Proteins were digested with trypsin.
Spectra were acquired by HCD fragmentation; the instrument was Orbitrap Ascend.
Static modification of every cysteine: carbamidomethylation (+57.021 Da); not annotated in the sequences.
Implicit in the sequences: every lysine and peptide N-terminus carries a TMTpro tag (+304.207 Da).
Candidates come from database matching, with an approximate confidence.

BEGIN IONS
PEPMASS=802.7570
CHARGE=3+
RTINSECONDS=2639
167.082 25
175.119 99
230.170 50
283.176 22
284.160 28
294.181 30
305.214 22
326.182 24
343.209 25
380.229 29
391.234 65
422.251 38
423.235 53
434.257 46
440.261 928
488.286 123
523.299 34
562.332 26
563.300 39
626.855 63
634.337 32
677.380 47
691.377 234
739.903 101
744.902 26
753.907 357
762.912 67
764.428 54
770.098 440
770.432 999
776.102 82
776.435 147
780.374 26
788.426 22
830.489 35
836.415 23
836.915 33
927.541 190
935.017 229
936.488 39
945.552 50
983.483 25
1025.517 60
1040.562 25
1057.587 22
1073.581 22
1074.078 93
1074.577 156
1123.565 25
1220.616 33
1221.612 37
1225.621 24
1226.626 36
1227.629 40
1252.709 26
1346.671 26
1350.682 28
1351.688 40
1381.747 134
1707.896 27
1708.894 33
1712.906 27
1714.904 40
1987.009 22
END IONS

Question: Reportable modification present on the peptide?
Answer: Yes. What should be reported: phosphorylation on T12.

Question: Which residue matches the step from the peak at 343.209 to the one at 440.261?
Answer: The step is 97.052; proline (P) has residue mass 97.053 and matches it.

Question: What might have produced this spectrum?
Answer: EEAGKEEPPPLT[Phospho]PPAR, 0.99

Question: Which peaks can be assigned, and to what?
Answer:
y1 175.119
cleaved tag 305.214
y3-NH3 326.182
y3 343.209
y4-H2O 422.251
y4-NH3 423.235
b1 434.257
y4 440.261
y5-H3PO4 523.299
b5²⁺ 562.332
b2 563.300
b6²⁺ 626.855
b3 634.337
b7²⁺ 691.377
b8²⁺ 739.903
p-H3PO4³⁺ 770.098
p-H3PO4³⁺+i 770.432
b9²⁺ 788.426
y8-H3PO4 830.489
y9-H3PO4 927.541
b12-H3PO4²⁺ 935.017
y9 1025.517
b6 1252.709
b7 1381.747

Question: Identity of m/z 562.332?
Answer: The signal at m/z 562.332 corresponds to b5²⁺, namely the first 5 residues (EEAGK), charge 2+.

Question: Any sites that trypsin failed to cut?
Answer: 1: after K5.